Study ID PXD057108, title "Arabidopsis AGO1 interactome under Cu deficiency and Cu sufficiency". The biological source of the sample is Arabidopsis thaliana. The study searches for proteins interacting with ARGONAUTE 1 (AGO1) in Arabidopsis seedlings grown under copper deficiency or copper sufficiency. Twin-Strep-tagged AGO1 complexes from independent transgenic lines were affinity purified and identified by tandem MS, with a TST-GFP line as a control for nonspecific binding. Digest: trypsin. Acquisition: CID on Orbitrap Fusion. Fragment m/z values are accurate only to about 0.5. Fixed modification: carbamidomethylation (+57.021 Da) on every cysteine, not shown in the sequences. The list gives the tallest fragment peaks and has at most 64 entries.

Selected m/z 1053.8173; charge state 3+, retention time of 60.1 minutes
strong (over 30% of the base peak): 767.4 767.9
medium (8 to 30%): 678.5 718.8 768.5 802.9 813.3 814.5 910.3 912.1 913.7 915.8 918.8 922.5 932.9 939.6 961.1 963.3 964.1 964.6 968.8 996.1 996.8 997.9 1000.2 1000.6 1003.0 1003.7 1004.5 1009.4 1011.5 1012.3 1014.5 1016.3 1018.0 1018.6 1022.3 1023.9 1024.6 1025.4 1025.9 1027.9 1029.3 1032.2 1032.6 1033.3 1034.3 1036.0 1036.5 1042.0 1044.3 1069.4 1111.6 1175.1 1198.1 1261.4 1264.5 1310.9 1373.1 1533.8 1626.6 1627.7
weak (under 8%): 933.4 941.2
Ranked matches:
#1 AIYDQYGEEGLTSQAPPPGAGGGFSDGGASFR (confidence 90%)
PTMs: none
Molecular formula: C138H199N37O49
Monoisotopic mass: 3158.4217 Da
Intensity explained: 24%
Precursor neutral mass: 3158.430 Da
Residues whose order the peaks leave open: A1-G7, G10-L11, T12-Q14, P17-G22, G23-R32
Fragment annotation: y10 at 1000.6, y16(2+) at 718.8, y17 at 1533.8, y17(2+) at 767.4, y18(2+) at 802.9, y21(2+) at 961.1, y25(2+) at 1175.1, b9 at 1069.4, b15 at 1626.6, b15+i at 1627.7